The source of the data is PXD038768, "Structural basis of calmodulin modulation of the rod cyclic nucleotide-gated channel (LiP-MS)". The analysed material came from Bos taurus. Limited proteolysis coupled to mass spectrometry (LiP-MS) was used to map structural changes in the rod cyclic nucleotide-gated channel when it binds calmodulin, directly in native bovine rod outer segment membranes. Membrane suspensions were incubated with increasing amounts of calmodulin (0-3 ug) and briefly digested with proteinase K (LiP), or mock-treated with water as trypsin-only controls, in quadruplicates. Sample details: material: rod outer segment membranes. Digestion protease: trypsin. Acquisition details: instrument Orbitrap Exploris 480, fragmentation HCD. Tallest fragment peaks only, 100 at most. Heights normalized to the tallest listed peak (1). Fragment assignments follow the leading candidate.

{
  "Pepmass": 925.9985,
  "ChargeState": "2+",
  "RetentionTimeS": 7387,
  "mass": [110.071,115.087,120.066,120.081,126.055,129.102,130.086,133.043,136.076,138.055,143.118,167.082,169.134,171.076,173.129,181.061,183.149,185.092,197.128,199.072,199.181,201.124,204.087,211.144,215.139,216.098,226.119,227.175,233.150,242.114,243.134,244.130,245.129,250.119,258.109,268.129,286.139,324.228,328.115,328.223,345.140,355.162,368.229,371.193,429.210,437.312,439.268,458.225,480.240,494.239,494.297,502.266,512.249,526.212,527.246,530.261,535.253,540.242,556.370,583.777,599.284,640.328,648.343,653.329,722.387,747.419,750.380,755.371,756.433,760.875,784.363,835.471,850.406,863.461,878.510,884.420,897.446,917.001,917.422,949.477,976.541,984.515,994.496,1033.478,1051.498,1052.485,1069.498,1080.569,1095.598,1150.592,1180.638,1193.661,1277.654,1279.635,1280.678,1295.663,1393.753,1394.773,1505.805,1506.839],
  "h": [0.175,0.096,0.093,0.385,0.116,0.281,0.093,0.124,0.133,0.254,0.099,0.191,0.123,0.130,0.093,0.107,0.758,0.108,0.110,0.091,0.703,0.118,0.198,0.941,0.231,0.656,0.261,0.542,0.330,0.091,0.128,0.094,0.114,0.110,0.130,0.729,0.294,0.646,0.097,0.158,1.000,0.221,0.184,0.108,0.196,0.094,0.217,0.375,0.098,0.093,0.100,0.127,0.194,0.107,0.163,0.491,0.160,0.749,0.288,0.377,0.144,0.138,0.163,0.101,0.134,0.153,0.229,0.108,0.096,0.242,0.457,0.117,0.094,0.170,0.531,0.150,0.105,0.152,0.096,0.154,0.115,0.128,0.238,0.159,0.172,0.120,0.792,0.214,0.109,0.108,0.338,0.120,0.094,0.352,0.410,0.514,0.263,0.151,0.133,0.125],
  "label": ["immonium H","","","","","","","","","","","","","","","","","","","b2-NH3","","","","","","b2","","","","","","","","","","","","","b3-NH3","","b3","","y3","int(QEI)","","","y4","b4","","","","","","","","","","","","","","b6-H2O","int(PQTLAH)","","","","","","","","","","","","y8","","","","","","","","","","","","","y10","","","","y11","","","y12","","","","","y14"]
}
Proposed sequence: SQEILSISDPQTLAHVL [99%]
PTMs: none
Molecular formula: C81H135N21O28
Matched intensity: 19%
Backbone bonds with an ion: 9 of 16
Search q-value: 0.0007
Source protein: Retinol-binding protein 3 (RBP3, P12661)
Protein positions: 58-74
Protein's organism: Bos taurus
Precursor neutral mass: 1849.982 Da
Specificity: one end was not made by the enzyme
Residues the ladder does not order: S1-Q2, S8-D9, P10-L13, H15-L17